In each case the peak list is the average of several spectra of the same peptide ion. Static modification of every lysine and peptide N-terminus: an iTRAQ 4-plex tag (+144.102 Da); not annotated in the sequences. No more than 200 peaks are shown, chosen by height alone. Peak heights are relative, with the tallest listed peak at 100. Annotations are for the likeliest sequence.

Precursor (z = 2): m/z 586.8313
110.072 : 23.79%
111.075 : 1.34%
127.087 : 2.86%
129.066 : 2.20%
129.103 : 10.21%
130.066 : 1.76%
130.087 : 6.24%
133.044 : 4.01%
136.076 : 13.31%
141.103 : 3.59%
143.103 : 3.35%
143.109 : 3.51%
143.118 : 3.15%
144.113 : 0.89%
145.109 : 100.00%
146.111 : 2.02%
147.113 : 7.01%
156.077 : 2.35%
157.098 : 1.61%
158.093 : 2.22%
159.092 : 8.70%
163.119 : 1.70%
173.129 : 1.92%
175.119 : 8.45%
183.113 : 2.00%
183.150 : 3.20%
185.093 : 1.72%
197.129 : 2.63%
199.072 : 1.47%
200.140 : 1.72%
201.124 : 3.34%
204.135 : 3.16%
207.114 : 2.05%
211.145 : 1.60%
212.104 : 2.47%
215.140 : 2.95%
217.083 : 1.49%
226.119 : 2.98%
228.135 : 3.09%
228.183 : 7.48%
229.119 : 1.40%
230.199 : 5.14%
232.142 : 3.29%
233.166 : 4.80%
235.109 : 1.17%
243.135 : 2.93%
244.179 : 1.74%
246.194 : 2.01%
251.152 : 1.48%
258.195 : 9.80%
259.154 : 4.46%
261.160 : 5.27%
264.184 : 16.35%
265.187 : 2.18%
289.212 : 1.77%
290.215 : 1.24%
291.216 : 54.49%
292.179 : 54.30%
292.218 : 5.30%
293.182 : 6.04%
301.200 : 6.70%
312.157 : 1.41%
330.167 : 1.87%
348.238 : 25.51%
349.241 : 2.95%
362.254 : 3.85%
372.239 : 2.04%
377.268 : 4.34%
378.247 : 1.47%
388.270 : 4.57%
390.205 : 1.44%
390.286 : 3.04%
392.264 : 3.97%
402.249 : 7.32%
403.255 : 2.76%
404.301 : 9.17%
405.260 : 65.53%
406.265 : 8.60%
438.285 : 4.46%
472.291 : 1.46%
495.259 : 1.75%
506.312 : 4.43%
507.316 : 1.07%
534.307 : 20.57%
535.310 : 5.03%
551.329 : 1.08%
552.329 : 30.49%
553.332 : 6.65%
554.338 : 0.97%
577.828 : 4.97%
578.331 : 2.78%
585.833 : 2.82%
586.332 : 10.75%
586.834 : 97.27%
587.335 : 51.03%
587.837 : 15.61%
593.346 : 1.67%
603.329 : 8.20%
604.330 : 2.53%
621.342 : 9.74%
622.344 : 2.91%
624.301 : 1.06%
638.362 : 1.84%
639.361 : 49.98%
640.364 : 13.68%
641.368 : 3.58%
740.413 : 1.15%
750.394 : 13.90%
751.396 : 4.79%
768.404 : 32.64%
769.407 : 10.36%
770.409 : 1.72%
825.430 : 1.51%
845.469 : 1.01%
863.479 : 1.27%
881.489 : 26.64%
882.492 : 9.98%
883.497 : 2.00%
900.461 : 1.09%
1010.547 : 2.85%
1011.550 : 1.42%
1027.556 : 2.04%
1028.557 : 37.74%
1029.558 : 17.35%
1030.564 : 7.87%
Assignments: 291.216 y1 +K, 348.238 y2 +G, 552.329 y4 +FG, 639.361 y5 +S, 881.489 y7 +IE, 292.179 b1 +F, 405.260 b2 +I, 534.307 b3 +E, 621.342 b4 +S, 768.404 b5 +F, 825.430 b6 +G, 863.479 y7-H2O, 603.329 b4-H2O, 750.394 b5-H2O, 264.184 a1, 377.268 a2, 506.312 a3, 593.346 a4, 740.413 a5, 577.828 precursor-H2O 2+, 586.834 precursor 2+, 199.072 int. ES-H2O, 207.114 int. SF-CO, 215.140 int. IE-CO, 217.083 int. ES, 235.109 int. SF, 243.135 int. IE, 312.157 int. IES-H2O, 330.167 int. IES, 145.109 whole tag, 146.111 whole tag iso1, 265.187 a1 iso1, 292.218 y1 iso1, 293.182 b1 iso1, 349.241 y2 iso1, 406.265 b2 iso1, 507.316 a3 iso1, 535.310 b3 iso1, 553.332 y4 iso1, 554.338 y4 iso2, 578.331 precursor-H2O 2+ iso1, 587.335 precursor 2+ iso1, 587.837 precursor 2+ iso2, 604.330 b4-H2O iso1, 622.344 b4 iso1, 640.364 y5 iso1, 641.368 y5 iso2, 751.396 b5-H2O iso1, 769.407 b5 iso1, 770.409 b5 iso2, 882.492 y7 iso1, 883.497 y7 iso2
Ranked matches:
* FIESFGGK - firm
Modifications: only the fixed ones; Bond coverage: 7 of 7

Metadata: Sample origin: Plasmodium falciparum. Peptide fragmentation: HCD.